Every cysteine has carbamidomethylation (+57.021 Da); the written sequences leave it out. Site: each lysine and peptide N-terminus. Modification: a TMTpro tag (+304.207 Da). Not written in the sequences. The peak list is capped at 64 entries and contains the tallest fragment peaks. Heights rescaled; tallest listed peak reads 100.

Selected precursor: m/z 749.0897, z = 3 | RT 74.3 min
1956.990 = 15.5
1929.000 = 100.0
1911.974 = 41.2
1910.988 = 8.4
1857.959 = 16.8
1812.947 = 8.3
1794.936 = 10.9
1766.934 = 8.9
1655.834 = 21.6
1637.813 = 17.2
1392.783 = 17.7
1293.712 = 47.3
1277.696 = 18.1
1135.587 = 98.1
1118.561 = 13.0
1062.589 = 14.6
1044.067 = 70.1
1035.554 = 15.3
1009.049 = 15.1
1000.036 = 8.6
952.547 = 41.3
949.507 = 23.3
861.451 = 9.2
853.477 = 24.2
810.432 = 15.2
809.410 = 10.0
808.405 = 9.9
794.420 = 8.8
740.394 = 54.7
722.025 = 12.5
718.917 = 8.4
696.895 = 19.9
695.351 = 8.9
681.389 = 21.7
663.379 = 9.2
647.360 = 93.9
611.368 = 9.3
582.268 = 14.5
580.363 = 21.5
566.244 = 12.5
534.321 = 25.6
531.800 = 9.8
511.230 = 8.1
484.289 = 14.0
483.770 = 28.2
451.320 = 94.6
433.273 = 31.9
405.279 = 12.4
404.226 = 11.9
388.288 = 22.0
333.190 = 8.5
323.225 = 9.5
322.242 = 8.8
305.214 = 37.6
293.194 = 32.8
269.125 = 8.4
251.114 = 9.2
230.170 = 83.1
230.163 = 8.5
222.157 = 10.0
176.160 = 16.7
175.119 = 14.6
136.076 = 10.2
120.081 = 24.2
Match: QTFERLVDVICEK
Probability: 99%
Chemical formula: C87[13C]14H167N21[15N]4O29S
Order not fixed by the main ion series: L6-D8
Fragment ions: 120.08 immonium F, 305.21 cleaved tag, 405.28 a1, 433.27 b1, 451.32 y1, 483.77 b5^2, 484.29 internal RLVD, 531.80 b6-17^2, 534.32 b2, 580.36 y2, 647.36 b8^2, 663.38 b3-18, 681.39 b3, 696.90 b9^2, 740.39 y3, 810.43 b4, 853.48 y4, 949.51 b5-17, 952.55 y5, 1062.59 b6-17, 1293.71 b8, 1392.78 b9, 1766.93 a12, 1794.94 b12

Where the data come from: Sample from Rattus norvegicus. Recorded for this sample: material: whole brain. The peptides come from proteins digested with trypsin. Run on Orbitrap Fusion, fragmented with HCD.